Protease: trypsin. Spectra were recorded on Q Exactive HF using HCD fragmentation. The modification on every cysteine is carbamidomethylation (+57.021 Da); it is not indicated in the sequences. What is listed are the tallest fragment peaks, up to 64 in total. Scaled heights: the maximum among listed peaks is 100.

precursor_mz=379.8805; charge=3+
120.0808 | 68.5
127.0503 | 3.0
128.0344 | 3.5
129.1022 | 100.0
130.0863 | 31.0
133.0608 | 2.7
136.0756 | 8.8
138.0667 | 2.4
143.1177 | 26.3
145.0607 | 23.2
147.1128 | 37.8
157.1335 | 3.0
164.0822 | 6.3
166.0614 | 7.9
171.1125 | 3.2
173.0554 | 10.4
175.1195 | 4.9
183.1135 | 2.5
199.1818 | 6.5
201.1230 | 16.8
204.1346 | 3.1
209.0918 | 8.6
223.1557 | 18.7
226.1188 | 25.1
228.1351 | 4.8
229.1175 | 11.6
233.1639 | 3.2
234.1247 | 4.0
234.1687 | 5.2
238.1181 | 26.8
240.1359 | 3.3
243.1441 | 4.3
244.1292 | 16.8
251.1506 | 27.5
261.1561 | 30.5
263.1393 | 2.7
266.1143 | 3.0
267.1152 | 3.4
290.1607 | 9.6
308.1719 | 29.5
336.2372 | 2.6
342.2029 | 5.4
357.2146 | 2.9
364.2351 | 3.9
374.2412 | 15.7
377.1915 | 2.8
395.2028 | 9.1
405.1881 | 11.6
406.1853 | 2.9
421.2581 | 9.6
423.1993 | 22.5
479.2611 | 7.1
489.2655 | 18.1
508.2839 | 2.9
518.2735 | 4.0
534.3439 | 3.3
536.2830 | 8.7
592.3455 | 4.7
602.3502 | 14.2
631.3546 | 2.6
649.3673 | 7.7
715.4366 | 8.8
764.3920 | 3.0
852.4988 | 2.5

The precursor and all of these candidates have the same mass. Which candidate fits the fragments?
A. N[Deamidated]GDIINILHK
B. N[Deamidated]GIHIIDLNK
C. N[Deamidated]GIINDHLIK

Choice B (N[Deamidated]GIHIIDLNK).

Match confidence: 0.99
Marked peaks:
129.1022: y1-H2O
130.0863: y1-NH3
145.0607: a2
147.1128: y1
173.0554: b2
243.1441: y2-H2O
244.1292: y2-NH3
261.1561: y2
308.1719: internal-GIH
342.2029: internal-IID
357.2146: y3-NH3
364.2351: internal-IHI
374.2412: y3
395.2028: a4
405.1881: b4-H2O
421.2581: internal-GIHI
423.1993: b4
479.2611: internal-HIID
489.2655: y4
518.2735: b5-H2O
536.2830: b5
602.3502: y5
631.3546: b6-H2O
649.3673: b6
715.4366: y6
764.3920: b7
852.4988: y7